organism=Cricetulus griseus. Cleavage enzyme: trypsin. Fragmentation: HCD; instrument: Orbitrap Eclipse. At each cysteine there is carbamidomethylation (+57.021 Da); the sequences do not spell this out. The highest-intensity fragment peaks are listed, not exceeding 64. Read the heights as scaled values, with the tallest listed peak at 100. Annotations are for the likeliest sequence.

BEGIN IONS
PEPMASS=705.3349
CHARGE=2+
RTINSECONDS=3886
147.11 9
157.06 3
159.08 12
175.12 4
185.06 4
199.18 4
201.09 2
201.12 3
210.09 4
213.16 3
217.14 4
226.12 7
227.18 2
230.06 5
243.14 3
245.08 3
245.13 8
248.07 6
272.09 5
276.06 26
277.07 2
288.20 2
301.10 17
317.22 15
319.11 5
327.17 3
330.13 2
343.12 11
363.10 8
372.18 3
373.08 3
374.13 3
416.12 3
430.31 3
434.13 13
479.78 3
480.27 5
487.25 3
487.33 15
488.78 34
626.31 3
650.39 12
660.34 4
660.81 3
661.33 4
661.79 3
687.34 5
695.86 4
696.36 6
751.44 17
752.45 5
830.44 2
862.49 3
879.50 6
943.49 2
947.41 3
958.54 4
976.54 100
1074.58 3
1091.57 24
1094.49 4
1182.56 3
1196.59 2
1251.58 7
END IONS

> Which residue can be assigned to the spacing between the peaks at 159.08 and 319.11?
For a gap of 160.03, the match is cysteine (C) with carbamidomethylation, with residue mass 160.03.

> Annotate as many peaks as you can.
147.11 y1 +K; 317.22 y3 +GL; 430.31 y4 +I; 487.33 y5 +G; 650.39 y6 +Y; 751.44 y7 +T; 879.50 y8 +Q; 976.54 y9 +P; 488.78 y9++; 1091.57 y10 +D; 626.31 y11++ +C; 159.08 b2 +AS; 319.11 b3 +C; 434.13 b4 +D; 958.54 y9-H2O; 479.78 y9-H2O++; 480.27 y9-NH3++; 660.81 y12-H2O++; 301.10 b3-H2O; 416.12 b4-H2O; 226.12 int. PQ; 230.06 int. SC-H2O; 248.07 int. SC; 276.06 int. CD; 363.10 int. SCD

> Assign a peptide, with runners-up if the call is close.
#1 ASCDPQTYGIGLK [99%]

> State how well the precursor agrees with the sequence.
We calculate m/z 705.3401, so the error is -7.4 ppm.